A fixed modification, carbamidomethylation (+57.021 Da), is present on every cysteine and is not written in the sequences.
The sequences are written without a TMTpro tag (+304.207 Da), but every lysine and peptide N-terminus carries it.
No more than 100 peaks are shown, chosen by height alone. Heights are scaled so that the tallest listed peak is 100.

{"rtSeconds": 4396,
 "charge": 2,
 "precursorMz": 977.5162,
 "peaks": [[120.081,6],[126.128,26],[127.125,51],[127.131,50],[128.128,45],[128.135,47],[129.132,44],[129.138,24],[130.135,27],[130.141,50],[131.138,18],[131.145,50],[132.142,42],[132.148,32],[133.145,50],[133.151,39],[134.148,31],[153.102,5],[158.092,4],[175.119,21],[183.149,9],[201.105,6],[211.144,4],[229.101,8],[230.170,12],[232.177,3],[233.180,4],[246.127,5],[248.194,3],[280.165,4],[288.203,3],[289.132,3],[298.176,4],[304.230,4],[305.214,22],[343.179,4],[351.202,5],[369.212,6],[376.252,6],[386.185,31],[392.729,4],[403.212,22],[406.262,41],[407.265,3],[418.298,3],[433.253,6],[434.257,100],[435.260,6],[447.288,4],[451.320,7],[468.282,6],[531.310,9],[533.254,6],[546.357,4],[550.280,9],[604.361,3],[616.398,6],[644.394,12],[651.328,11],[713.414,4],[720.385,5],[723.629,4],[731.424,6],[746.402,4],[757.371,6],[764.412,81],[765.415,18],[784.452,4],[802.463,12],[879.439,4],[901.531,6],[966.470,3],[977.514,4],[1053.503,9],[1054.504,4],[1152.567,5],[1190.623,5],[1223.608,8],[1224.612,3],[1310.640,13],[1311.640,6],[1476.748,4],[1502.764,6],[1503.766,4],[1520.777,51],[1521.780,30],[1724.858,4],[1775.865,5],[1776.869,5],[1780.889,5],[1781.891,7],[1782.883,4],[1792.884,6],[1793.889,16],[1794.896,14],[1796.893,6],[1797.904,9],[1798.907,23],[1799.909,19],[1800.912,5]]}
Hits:
- EPISAVSSDITFPMR, probability 99%
Monoisotopic mass: 1953.0202 Da; Error: -1.2 ppm; Share of listed intensity explained: 85%; Bond coverage: 13 of 14; Protein match: Adhesion G protein-coupled receptor B2 (Adgrb2, D3ZN99); Location: 719-733
Assigned peaks:
175.119: y1 +R
403.212: y3 +PM
550.280: y4 +F
651.328: y5 +T
764.412: y6 +I
879.439: y7 +D
966.470: y8 +S
1053.503: y9 +S
1152.567: y10 +V
1223.608: y11 +A
1310.640: y12 +S
1520.777: y14 +PI
434.257: b1 +E
531.310: b2 +P
644.394: b3 +I
731.424: b4 +S
802.463: b5 +A
901.531: b6 +V
1190.623: b9 +SSD
158.092: y1-17
289.132: y2-17
386.185: y3-17
533.254: y4-17
746.402: y6-18
1502.764: y14-18
713.414: b4-18
784.452: b5-18
406.262: a1
616.398: a3
977.514: precursor(2+)
183.149: int. PI-28
201.105: int. PM-28
211.144: int. PI
229.101: int. PM
280.165: int. PIS-18
298.176: int. PIS
369.212: int. PISA
468.282: int. PISAV
120.081: F immonium
305.214: cleaved tag
126.128: reporter
127.125: reporter
127.131: reporter
128.128: reporter
128.135: reporter
129.132: reporter
129.138: reporter
130.135: reporter
130.141: reporter
131.138: reporter
131.145: reporter
132.142: reporter
132.148: reporter
133.145: reporter
133.151: reporter
134.148: reporter
407.265: a1 isotope
435.260: b1 isotope
765.415: y6 isotope
1054.504: y9 isotope
1224.612: y11 isotope
1311.640: y12 isotope
1503.766: y14-18 isotope
1521.780: y14 isotope

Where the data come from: The sample was prepared from Rattus norvegicus. Sample conditions: material: whole brain. Protease: trypsin. Fragmentation: HCD; instrument: Orbitrap Fusion.